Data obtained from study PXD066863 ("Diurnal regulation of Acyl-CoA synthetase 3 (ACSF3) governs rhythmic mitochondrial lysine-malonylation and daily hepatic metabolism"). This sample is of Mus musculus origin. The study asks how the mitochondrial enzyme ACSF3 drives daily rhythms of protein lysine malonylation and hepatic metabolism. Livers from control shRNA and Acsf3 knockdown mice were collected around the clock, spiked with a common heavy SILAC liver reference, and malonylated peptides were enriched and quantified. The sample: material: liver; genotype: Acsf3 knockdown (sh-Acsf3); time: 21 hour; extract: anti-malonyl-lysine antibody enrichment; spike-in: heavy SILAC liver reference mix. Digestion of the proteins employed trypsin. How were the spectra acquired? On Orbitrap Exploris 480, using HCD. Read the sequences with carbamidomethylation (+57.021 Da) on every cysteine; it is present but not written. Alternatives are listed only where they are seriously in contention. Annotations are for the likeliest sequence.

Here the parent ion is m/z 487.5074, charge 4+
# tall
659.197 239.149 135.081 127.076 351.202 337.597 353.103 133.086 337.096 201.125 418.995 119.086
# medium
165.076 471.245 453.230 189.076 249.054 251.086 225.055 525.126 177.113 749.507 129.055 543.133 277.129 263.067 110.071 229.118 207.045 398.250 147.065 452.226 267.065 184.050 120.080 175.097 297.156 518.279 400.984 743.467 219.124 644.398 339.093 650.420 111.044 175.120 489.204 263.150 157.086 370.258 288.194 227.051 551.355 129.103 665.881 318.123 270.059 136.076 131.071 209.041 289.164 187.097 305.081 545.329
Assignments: 175.120 -> y1 +R; 289.164 -> y2 +N; 452.226 -> y3 +Y; 398.250 -> b3 +RQL; 518.279 -> b8²⁺; 665.881 -> b11-H2O²⁺; 370.258 -> a3; 110.071 -> H immonium; 136.076 -> Y immonium
Proposed sequence: RQLLNCLHVITM(ox)YNR
Confidence: 90%
Modifications: oxidation on M12 | Molecular formula: C83H139N27O23S2 | Error: +1.4 ppm | Bonds covered: 5 of 14 | Organism: Mus musculus | Order taken from the database: R1-L3, L4-H8, V9-M12